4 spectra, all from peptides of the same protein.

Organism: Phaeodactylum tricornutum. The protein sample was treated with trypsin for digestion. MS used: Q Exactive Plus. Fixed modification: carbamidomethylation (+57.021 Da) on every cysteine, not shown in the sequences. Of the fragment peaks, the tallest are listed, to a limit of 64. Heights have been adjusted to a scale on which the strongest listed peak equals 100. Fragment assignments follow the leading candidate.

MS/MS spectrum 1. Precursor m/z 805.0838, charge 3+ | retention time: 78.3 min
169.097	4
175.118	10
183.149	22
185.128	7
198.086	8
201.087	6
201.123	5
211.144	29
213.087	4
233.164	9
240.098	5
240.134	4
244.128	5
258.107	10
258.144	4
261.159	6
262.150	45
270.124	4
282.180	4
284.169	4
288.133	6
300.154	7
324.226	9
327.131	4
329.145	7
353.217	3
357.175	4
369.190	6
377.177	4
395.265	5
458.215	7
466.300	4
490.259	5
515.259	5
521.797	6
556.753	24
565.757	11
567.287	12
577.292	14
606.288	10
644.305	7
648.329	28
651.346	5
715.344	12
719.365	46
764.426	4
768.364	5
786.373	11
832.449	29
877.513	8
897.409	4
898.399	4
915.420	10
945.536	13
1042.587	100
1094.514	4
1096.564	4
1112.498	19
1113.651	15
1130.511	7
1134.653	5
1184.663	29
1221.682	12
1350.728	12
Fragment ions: {"175.118": "y1+", "262.150": "y2+", "377.177": "y3+", "490.259": "y4+", "577.292": "y5+", "648.329": "y6+", "719.365": "y7+", "832.449": "y8+", "945.536": "y9+", "1042.587": "y10+", "521.797": "y10++", "1184.663": "y12+", "288.133": "b2+", "515.259": "b4+", "644.305": "b5+", "715.344": "b6+", "786.373": "b7+", "915.420": "b8+", "1130.511": "b10+", "270.124": "b2-H2O+", "369.190": "b3-H2O+", "768.364": "b7-H2O+", "897.409": "b8-H2O+", "898.399": "b8-NH3+", "1112.498": "b10-H2O+", "169.097": "AP internal", "183.149": "PL-CO internal", "185.128": "IA internal", "201.087": "EA internal", "201.123": "TV internal", "211.144": "PL internal", "240.098": "QE-H2O internal", "240.134": "AAP internal", "258.107": "QE internal", "258.144": "SVA internal", "282.180": "APL internal", "324.226": "PLI internal", "329.145": "QEA internal", "353.217": "AAPL internal", "357.175": "VQE internal", "395.265": "APLI internal", "466.300": "PLIAA internal"}
Call: WTVQEAAEQSVAAPLIAASLDSR (almost certain)
Probable second peptide in the scan: IFESGSILLYLAER/2 at m/z 805.95, with b2+ 261.159, y5+ 651.346, y6+ 764.426, y7+ 877.513, y10+ 1134.653, y11+ 1221.682, y12+ 1350.728

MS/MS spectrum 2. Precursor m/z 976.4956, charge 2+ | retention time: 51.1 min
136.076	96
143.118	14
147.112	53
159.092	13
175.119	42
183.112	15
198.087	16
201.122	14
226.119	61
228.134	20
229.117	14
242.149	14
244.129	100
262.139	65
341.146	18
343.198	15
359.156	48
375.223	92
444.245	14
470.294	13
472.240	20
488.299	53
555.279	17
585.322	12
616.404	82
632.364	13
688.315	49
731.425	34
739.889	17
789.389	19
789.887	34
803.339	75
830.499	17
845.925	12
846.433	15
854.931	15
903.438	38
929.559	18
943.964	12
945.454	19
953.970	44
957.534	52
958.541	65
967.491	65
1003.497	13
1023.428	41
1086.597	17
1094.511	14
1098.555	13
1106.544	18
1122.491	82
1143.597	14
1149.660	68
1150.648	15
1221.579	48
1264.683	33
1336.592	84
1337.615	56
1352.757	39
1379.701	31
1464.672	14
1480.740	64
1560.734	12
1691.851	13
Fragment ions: {"147.112": "y1+", "262.139": "y2+", "375.223": "y3+", "488.299": "y4+", "616.404": "y5+", "731.425": "y6+", "830.499": "y7+", "929.559": "y8+", "1149.660": "y10+", "1264.683": "y11+", "1379.701": "y12+", "1480.740": "y13+", "854.931": "y15++", "244.129": "b2+", "359.156": "b3+", "472.240": "b4+", "688.315": "b6+", "803.339": "b7+", "1023.428": "b9+", "1122.491": "b10+", "1221.579": "b11+", "1336.592": "b12+", "1464.672": "b13+", "789.389": "b14++", "845.925": "b15++", "903.438": "b16++", "470.294": "y4-H2O+", "1691.851": "y15-NH3+", "846.433": "y15-NH3++", "226.119": "b2-H2O+", "341.146": "b3-H2O+", "555.279": "b5-H2O+", "1560.734": "b14-NH3+", "444.245": "a4+", "967.491": "prec-H2O++", "201.122": "DL-CO internal", "229.117": "DL internal", "343.198": "VDK internal", "136.076": "Imm-Y", "789.887": "b14++ M+1"}
Call: KDDLTDDGYVVDKILDK (almost certain)

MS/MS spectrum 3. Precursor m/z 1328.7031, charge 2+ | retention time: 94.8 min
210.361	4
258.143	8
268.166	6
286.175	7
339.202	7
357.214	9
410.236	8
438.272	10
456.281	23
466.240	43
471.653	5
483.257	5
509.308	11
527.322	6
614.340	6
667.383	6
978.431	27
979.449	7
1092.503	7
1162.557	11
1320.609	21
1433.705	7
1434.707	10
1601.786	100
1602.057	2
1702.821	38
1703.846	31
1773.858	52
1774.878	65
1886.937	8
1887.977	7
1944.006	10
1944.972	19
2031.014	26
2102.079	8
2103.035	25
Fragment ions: {"466.240": "y3+", "978.431": "y7+", "1162.557": "y9+", "1320.609": "y11+", "1433.705": "y12+", "1601.786": "y14+", "1702.821": "y15+", "1773.858": "y16+", "1886.937": "y17+", "1944.006": "y18+", "2031.014": "y19+", "2102.079": "y20+", "286.175": "b3+", "456.281": "b5+", "268.166": "b3-H2O+", "438.272": "b5-H2O+", "258.143": "SLG internal", "357.214": "VSLG internal", "1434.707": "y12+ M+1"}
Call: VVSLGVASGIATPALSAALSYFDQYR (almost certain)

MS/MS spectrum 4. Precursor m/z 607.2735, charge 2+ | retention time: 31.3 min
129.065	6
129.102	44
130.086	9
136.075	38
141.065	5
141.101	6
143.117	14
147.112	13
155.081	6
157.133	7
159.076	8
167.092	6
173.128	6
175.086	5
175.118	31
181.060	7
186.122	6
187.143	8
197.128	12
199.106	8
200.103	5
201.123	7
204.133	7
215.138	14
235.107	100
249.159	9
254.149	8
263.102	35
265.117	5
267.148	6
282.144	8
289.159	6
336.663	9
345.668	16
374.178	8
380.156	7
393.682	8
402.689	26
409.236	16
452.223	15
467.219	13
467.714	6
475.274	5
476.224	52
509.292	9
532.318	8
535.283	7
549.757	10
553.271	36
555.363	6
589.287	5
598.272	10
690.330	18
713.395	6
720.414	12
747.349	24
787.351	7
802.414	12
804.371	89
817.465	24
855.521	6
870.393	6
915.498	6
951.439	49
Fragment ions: {"175.118": "y1+", "289.159": "y2+", "452.223": "y3+", "553.271": "y4+", "690.330": "y5+", "345.668": "y5++", "747.349": "y6+", "374.178": "y6++", "804.371": "y7+", "402.689": "y7++", "951.439": "y8+", "476.224": "y8++", "549.757": "y9++", "263.102": "b2+", "336.663": "y5-H2O++", "787.351": "y7-NH3+", "393.682": "y7-H2O++", "467.219": "y8-H2O++", "467.714": "y8-NH3++", "235.107": "a2+", "265.117": "TY internal", "136.075": "Imm-Y"}
Call: DFFGGHTYNR (almost certain)

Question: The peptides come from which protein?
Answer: 6-phosphogluconate dehydrogenase, decarboxylating (PTTT1_LOCUS53781, A0A8J9TGI3).

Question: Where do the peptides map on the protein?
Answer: KDDLTDDGYVVDKILDK (37-53), WTVQEAAEQSVAAPLIAASLDSR (62-84), VVSLGVASGIATPALSAALSYFDQYR (205-230), DFFGGHTYNR (244-253).

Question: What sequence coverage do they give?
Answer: The covered part amounts to 76 of 282 residues (27%).